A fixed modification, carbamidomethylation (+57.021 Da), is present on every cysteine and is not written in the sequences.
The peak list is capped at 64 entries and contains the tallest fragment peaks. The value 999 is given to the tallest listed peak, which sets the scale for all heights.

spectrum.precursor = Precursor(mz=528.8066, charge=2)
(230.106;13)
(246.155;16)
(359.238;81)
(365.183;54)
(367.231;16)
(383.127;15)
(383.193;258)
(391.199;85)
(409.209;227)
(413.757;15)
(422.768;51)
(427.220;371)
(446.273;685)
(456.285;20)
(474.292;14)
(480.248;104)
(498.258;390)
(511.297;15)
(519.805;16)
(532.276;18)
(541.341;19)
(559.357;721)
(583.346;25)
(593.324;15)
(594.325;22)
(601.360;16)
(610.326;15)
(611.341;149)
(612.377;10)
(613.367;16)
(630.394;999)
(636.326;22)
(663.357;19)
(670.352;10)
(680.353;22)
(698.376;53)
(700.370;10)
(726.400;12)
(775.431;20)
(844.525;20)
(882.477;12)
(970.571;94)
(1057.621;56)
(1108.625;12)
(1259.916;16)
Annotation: y2 = 246.155 | y3 = 359.238 | b3-18 = 409.209 | b3 = 427.220 | y4 = 446.273 | precursor-18^2+ = 519.805 | a5 = 583.346 | b5-18 = 593.324 | b5-17 = 594.325 | b5 = 611.341 | y6-18 = 612.377 | y6-17 = 613.367 | y6 = 630.394 | b6-18 = 680.353 | b6 = 698.376 | b8 = 882.477
Best candidate: K[hydroxyisobutyryl]DPLASLAR (unlikely, 20%); else K[hydroxyisobutyryl]DPLSALAR (unlikely, 20%); else ALPTLDSLAR (unlikely, 10%); else K[hydroxyisobutyryl]PDLSALAR (unlikely, 5%)
Precursor neutral mass: 1055.599 Da

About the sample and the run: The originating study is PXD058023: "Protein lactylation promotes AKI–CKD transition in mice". Organism of origin: Mus musculus. Sample details: material: kidney. The protease used was trypsin. The mass spectrometer was timsTOF Pro. These are deconvoluted peaks, so an ion of higher charge, the precursor included, can appear at its 1+ m/z.